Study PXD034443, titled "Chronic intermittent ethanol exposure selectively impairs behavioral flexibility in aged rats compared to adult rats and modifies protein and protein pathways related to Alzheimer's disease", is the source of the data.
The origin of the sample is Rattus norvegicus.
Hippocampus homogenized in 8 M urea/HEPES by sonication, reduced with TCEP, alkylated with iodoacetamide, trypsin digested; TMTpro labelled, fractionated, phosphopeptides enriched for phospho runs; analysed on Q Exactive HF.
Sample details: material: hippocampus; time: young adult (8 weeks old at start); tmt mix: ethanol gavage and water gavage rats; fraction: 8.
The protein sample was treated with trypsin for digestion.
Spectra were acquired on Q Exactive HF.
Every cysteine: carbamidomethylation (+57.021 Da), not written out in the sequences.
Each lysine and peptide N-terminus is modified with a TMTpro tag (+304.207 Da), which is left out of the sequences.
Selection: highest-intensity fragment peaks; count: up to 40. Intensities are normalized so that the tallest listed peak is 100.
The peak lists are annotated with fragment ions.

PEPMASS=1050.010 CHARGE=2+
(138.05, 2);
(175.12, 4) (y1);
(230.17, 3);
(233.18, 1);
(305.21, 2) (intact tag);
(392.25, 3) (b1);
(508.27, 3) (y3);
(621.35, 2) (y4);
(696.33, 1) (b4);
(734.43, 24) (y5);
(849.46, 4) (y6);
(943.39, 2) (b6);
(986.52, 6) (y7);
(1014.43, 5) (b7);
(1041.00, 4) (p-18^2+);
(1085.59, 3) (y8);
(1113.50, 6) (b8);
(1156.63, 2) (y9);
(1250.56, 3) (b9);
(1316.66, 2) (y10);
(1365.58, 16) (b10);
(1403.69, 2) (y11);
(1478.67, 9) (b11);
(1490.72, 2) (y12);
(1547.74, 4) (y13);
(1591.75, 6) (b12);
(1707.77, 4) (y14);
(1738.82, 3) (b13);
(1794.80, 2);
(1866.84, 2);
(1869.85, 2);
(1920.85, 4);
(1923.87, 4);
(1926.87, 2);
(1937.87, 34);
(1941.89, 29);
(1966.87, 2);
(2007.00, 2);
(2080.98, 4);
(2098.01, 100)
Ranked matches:
1. SCGSSCAVHDLIFWR (99%)
Chemical formula: C85[13C]7H140N24[15N]2O26S2
Matched intensity: 39%
Cleavages seen: 14 of 14
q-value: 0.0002
Observed mass: 2098.005 Da
Residues whose order the peaks leave open: none